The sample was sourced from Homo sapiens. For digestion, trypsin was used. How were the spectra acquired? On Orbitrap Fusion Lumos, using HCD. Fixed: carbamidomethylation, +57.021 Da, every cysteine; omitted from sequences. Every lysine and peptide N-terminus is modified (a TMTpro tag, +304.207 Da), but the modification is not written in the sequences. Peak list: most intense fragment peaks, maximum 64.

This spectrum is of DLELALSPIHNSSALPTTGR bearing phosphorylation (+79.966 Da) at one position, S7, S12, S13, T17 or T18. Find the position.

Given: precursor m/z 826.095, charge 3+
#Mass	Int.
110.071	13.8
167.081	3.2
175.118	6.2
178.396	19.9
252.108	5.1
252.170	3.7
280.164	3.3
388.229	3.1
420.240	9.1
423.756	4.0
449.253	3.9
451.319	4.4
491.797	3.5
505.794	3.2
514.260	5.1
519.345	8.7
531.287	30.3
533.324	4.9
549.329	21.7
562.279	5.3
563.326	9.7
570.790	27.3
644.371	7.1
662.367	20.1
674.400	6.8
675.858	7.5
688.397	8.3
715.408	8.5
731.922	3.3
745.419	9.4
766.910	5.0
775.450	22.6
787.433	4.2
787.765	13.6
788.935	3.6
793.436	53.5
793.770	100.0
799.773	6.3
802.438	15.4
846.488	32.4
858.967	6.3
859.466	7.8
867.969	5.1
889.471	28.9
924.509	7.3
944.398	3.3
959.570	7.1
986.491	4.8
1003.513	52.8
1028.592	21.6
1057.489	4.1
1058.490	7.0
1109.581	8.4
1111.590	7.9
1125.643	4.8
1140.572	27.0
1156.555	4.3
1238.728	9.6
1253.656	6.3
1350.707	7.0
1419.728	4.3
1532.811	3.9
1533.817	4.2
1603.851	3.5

Localization to S7 is in line with y_11++ at 570.790, y_9 at 889.471 and y_10 at 1003.513; localization to S12 is not. Placement on S7 fits y_11++ at 570.790, y_9 at 889.471 and y_10 at 1003.513; placement on S13 does not. y_5 at 531.287, y_9 at 889.471 and y_10 at 1003.513 can be matched with the modification on S7, but not with it on T17. site: S7 | peptide: DLELALS[Phospho]PIHNSSALPTTGR.

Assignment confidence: 0.99
Marked peaks:
precursor-H3PO4+++ isotope: 793.770
precursor-H3PO4+++: 793.436
y_10: 1003.513
b_5: 846.488
y_5: 531.287
y_9: 889.471
y_11++: 570.790
y_11: 1140.572
b_4: 775.450
b_7-H3PO4: 1028.592
b_3: 662.367
y_8: 802.438
Imm-H: 110.071
b_9-H3PO4: 1238.728
b_11-H3PO4++: 745.419
b_1: 420.240
y_7: 715.408
b_10-H3PO4++: 688.397
y_17-H3PO4++ isotope: 859.466
y_13++: 675.858
b_15-H3PO4++: 924.509
b_6: 959.570
y_6: 644.371
y_13: 1350.707
y_12: 1253.656
y_17-H3PO4++: 858.967
y_1: 175.118
y_11-NH3++: 562.279
b_14-H3PO4++: 867.969
int. HN: 252.108
y_5-NH3: 514.260
y_15-H3PO4++: 766.910
b_2: 533.324
y_10-NH3: 986.491
b_8-H3PO4: 1125.643
y_14-H3PO4: 1419.728
y_15-H3PO4 isotope: 1533.817
y_15-H3PO4: 1532.811
b_12-H3PO4++: 788.935
y_16-H3PO4: 1603.851